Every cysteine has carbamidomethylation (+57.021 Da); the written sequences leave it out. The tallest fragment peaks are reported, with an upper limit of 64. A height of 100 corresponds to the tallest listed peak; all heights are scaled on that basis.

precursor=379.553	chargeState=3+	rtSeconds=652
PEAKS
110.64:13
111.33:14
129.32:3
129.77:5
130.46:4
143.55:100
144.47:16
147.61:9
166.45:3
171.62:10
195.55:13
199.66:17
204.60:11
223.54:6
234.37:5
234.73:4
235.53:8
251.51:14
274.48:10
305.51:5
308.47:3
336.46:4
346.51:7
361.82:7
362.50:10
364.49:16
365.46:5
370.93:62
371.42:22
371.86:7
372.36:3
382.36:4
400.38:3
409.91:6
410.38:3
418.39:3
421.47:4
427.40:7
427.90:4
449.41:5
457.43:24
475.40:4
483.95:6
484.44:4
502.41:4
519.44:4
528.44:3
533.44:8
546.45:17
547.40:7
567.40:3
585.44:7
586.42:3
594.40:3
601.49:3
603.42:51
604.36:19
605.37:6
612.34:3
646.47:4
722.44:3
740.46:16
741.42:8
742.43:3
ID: GILLHGPSGTGK (confidence 0.99)
PTMs: none
Chemical formula: C50H85N15O15
Calculated monoisotopic mass: 1135.6350 Da
From protein: AAA family ATPase, CDC48 subfamily (Nmar_0101, A9A140)
Organism: Nitrosopumilus maritimus
Measured neutral mass: 1135.637 Da
Order not shown by the fragments: G1-I2, S8-K12
Explained peaks: 143.55 [a2] | 362.50 [y4 or y8-NH3^2+] | 370.93 [y8^2+] | 427.40 [y9^2+] | 449.41 [y5] | 483.95 [y10^2+] | 546.45 [y6] | 547.40 [y6 isotope] | 603.42 [y7] | 604.36 [y7 isotope] | 740.46 [y8] | 741.42 [y8 isotope]

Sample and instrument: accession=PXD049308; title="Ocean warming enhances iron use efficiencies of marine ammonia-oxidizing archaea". Source organism: Nitrosopumilus maritimus SCM1. Experimental condition: strain: SCM1; material: whole cells; medium: trace metal clean medium with 1 mM ammonia. Enzyme used for proteolysis: trypsin. Instrument used: Orbitrap Fusion. Fragments were measured at unit resolution, so match them within 0.5 m/z.